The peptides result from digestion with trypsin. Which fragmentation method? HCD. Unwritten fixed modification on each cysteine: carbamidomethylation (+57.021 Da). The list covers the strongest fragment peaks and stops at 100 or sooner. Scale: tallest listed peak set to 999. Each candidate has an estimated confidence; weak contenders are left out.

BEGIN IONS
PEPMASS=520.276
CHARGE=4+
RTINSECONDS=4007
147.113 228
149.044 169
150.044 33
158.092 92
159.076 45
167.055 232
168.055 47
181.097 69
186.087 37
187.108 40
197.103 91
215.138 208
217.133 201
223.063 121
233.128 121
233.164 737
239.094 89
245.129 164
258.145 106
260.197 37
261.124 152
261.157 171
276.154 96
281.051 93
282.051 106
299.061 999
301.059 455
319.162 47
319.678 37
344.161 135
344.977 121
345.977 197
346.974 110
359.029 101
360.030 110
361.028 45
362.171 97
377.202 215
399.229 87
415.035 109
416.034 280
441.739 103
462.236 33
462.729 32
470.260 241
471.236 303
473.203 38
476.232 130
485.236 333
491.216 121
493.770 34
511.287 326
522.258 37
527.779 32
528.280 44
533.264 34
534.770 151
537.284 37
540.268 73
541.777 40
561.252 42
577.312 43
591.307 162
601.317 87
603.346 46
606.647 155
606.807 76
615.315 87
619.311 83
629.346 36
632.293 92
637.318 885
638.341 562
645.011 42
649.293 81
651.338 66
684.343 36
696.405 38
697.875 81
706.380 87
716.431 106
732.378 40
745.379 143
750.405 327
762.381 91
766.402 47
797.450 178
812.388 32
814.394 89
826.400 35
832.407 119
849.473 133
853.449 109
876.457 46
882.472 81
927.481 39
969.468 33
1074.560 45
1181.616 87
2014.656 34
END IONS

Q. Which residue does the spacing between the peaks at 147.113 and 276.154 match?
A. The difference is 129.041, which corresponds to glutamate (E), residue mass 129.043.

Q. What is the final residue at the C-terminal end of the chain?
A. Residue: lysine (K).

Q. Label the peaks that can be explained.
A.
147.11 → y1 +K
276.15 → y2 +E
377.20 → y3 +T
540.27 → y4 +Y
637.32 → y5 +P
319.16 → y5^2+
750.41 → y6 +I
849.47 → y7 +V
493.77 → y8^2+ +H
537.28 → y9^2+ +S
629.35 → y11^2+ +AL
697.88 → y12^2+ +H
766.40 → y13^2+ +H
606.65 → y16^3+ +SAQ
261.16 → b2 +FL
684.34 → b6
615.32 → b11^2+
258.15 → y2-H2O
522.26 → y4-H2O
619.31 → y5-H2O
732.38 → y6-H2O
528.28 → y9-H2O^2+
1074.56 → b10-H2O
606.81 → b11-NH3^2+
233.16 → a2
344.16 → int PYT-H2O
362.17 → int PYT
491.22 → int PYTE

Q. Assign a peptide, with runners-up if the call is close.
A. FLSAQHHALSHVIPYTEK (99%)

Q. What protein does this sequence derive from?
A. AMP-ligase (B9G79_03625, A0A1Z3N5G0, Bdellovibrio bacteriovorus), residues 442 to 459.

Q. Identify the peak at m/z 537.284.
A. The peak at m/z 537.284 is y9^2+: the last 9 residues (SHVIPYTEK), charge 2+.